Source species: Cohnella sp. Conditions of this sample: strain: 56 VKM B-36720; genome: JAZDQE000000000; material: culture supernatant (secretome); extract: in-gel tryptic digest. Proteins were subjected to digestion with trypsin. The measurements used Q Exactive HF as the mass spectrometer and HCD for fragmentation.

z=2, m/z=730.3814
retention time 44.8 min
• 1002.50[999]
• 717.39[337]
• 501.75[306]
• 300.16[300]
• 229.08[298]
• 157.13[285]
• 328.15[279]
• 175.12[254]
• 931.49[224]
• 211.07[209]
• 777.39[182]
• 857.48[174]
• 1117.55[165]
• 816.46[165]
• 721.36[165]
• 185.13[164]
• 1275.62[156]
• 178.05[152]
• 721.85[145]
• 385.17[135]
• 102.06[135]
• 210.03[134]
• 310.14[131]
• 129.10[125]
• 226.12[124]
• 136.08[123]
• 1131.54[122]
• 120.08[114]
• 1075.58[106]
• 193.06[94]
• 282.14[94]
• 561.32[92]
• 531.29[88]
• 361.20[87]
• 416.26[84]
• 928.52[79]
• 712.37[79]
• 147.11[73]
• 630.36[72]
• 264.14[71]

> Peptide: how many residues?
The peptide is 14 residues long.

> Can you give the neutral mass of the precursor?
It is 1458.748 Da, since (m/z − 1.00728) × 2 gives that value.

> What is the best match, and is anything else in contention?
ALGTDADVSVDLQR
How sure: strong

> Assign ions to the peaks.
a2 157.13
y1 175.12
b2 185.13
y3 416.26
y4 531.29
y5 630.36
y6 717.39
prec-H2O 2+ 721.36
y7 816.46
y8 931.49
y10 1117.55
y12 1275.62